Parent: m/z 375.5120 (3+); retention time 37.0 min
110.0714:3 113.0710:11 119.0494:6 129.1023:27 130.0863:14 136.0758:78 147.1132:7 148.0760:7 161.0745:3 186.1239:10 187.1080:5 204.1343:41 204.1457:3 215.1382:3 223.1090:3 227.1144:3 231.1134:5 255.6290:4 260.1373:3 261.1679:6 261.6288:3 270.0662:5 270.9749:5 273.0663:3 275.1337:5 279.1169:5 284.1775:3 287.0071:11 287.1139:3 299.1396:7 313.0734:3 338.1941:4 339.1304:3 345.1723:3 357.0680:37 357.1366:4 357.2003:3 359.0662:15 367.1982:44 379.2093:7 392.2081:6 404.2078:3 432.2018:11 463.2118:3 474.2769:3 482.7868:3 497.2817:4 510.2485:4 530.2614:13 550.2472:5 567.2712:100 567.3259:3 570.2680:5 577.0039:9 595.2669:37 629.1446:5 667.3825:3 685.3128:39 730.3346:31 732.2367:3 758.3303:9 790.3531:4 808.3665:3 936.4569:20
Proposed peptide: GMRSYYYGK
Reliability: 99%
Modifications: none
Calculated mass: 1123.5121 Da
Precursor error: +1.9 ppm
Intensity explained: 62%
Residues whose order the peaks leave open: G1-M2
Labelled peaks:
129.1023,y1-H2O
130.0863,y1-NH3
136.0758,immonium Y
147.1132,y1
161.0745,a2
186.1239,y2-H2O
187.1080,y2-NH3
204.1343,y2
345.1723,b3
367.1982,y3
404.2078,a4
432.2018,b4
530.2614,y4
567.2712,a5
570.2680,internal-RSYY
595.2669,b5
730.3346,a6
758.3303,b6
936.4569,y7

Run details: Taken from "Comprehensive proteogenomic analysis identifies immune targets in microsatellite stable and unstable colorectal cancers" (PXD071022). Taxonomy: Homo sapiens. Recorded for this sample: material: primary tumor tissue (colon); clinical group: colorectal adenocarcinoma; extract: HLA class I peptides (W6/32 immunoprecipitation). Note that the peptides were measured with no protease digestion. Source instrument: Orbitrap Ascend.